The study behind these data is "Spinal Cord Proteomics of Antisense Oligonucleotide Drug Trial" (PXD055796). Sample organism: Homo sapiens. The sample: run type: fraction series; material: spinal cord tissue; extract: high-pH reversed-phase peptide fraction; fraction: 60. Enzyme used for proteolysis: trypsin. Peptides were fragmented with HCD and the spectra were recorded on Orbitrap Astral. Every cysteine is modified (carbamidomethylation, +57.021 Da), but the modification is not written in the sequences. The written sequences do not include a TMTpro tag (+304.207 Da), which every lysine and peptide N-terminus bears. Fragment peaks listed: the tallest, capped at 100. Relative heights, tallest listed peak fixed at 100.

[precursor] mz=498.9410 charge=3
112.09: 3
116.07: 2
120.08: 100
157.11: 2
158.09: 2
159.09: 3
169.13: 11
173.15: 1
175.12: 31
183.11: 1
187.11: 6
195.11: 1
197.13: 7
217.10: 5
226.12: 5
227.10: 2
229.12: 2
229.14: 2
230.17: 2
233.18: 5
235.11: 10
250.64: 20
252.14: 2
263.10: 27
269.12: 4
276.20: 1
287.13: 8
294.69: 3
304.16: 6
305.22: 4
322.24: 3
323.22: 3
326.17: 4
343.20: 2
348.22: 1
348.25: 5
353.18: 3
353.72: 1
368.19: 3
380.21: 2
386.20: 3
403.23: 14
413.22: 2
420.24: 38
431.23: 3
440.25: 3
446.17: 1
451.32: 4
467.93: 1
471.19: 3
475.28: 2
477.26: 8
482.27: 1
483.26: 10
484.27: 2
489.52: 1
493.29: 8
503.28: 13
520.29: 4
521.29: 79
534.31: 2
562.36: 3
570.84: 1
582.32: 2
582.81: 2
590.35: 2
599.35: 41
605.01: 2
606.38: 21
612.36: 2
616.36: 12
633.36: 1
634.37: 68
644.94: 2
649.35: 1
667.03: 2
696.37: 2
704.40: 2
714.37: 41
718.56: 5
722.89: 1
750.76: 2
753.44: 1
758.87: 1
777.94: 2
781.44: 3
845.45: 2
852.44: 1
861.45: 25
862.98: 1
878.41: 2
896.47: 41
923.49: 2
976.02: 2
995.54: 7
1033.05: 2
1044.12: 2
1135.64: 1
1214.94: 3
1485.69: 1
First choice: DTIFDVPVER
How sure: very high, 99%
Alternative assignments: none close
PTMs: only the fixed ones
Elemental formula: C61[13C]7H108N14[15N]2O21
Theoretical neutral mass: 1493.8050 Da
Mass error: -2.6 ppm
Intensity explained: 79%
Backbone bonds with an ion: 9 of 9
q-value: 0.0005
Observed mass: 1493.801 Da
Ion assignments: 120.08 (Imm-F) | 521.29 (b2) | 634.37 (b3) | 599.35 (y5) | 714.37 (y6) | 896.47 (b5) | 420.24 (b1) | 175.12 (y1) | 263.10 (int(FD)) | 861.45 (y7) | 606.38 (a3) | 250.64 (y4++) | 403.23 (y3) | 503.28 (b2-H2O) | 616.36 (b3-H2O) | 169.13 (int(VP-CO)) | 483.26 (y4-NH3) | 235.11 (int(FD-CO)) | 493.29 (a2) | 287.13 (y2-NH3) | 197.13 (int(VP)) | 304.16 (y2) | 326.17 (int(PVE)) | 431.23 (y7++) | 781.44 (b4) | 112.09 (Imm-R-NH3) | 386.20 (y3-NH3) | 157.11 (y1-H2O) | 582.32 (y5-NH3) | 229.12 (int(VE)) | 158.09 (y1-NH3) | 696.37 (y6-H2O) | 482.27 (y4-H2O)